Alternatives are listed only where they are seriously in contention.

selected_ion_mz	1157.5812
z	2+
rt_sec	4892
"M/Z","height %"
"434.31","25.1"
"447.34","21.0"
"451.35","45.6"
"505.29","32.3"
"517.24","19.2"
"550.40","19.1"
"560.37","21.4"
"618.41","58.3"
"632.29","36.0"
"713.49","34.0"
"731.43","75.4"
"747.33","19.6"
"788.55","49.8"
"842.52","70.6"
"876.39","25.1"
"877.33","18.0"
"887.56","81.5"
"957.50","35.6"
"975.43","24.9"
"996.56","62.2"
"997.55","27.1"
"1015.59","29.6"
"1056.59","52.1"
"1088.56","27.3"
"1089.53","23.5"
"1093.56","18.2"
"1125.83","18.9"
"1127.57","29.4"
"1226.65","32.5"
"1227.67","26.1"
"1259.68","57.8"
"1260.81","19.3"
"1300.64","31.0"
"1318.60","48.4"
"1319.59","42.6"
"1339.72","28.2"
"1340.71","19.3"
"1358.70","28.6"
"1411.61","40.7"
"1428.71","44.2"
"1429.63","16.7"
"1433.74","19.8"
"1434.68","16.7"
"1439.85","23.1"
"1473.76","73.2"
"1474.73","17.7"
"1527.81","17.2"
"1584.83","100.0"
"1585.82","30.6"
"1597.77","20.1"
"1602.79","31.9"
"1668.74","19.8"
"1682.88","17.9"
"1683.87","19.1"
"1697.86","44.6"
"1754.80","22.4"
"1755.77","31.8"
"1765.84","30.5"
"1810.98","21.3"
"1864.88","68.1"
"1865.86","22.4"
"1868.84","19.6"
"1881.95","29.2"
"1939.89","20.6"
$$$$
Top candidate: [TMTpro]-AALSAYDMVLVEDDEVNR, probability 0.99
Modifications: a TMTpro tag on the N-terminus
Calculated mass: 2313.1483 Da
Precursor error: -0.2 ppm
Neutral mass: 2313.148 Da
Cleavage: one end was not made by the enzyme
Residues the ladder does not order: A1-A2, S4-Y6, E15-R18
Fragment ions: 447.34 (b2), 517.24 (y4), 560.37 (b3), 632.29 (y5), 747.33 (y6), 876.39 (y7), 877.33 (y7 iso1), 975.43 (y8), 996.56 (b7), 997.55 (b7 iso1), 1088.56 (y9), 1089.53 (y9 iso1), 1127.57 (b8), 1226.65 (b9), 1227.67 (b9 iso1), 1318.60 (y11), 1319.59 (y11 iso1), 1339.72 (b10), 1340.71 (b10 iso1), 1433.74 (y12), 1434.68 (y12 iso1), 1682.88 (b13), 1683.87 (b13 iso1), 1754.80 (y15)

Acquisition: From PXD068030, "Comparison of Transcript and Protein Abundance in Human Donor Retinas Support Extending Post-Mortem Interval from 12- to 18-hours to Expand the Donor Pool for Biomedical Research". The specimen is from Homo sapiens. Sample details: material: retina (macular punch inferior to fovea); mixed in multiplex: post-mortem interval 12 h and 18 h, 7 donors; fraction: high pH fraction 21% acetonitrile. The digest was prepared with trypsin. Fragment spectra were generated by CID and measured on Orbitrap Eclipse. Fragment m/z values are accurate only to about 0.5.